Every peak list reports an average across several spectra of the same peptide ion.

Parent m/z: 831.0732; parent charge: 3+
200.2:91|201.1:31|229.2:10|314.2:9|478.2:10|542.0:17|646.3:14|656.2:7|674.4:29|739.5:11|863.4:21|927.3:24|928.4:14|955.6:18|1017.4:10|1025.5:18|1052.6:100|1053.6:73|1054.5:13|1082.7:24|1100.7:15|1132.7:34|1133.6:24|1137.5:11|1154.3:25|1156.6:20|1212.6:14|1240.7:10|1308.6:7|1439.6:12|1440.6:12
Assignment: NIVDGNHQM[Oxidation]EPGMPESFNVLL[Label:13C(6)]K (85%)
Calculated monoisotopic mass: 2490.1979 Da
Protein: DNA-directed RNA polymerase subunit beta (rpoB, P0A8V2)
Taxon: Escherichia coli
Residues the ladder does not order: N1-I2, V3-P11, E15-S16, F17-K22
Assigned peaks:
* 1052.6 = y9
* 200.2 = a2
* 1053.6 = y9 13C
* 1132.7 = y20^2+
* 1025.5 = b9 or y18^2+
* 955.6 = y8
* 1439.6 = b13
* 1440.6 = b13 13C
* 739.5 = y6
* 1137.5 = b10-17
* 478.2 = y8^2+ or y4
* 1240.7 = y11
* 1308.6 = b12

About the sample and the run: Sample from Escherichia coli. MS/MS fragmentation: HCD. The fragment scans are low resolution (about ±0.5 m/z).